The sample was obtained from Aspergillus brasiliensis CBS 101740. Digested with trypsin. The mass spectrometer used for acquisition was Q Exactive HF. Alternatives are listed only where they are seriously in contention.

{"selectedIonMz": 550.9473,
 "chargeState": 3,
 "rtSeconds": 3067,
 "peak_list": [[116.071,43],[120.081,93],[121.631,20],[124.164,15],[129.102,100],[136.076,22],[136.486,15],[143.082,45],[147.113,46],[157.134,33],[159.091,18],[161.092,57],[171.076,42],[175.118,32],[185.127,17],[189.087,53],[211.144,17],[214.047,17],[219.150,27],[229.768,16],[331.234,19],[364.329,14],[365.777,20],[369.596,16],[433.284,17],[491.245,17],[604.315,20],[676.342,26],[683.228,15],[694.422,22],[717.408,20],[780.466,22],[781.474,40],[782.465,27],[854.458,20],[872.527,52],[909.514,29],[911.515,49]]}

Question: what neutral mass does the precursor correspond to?
1649.820 Da. Working: subtract the proton mass 1.00728 from the m/z, then multiply by 3.

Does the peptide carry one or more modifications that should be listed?
None.

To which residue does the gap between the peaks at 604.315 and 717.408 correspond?
They sit 113.093 apart, and that matches leucine or isoleucine (L/I) (residue mass 113.084).

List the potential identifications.
IADGPDEVHLLQMGR, probability 99%

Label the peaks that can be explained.
175.118 → y1
491.245 → y4
604.315 → y5
717.408 → y6
854.458 → y7
676.342 → y12^2+
185.127 → b2
157.134 → a2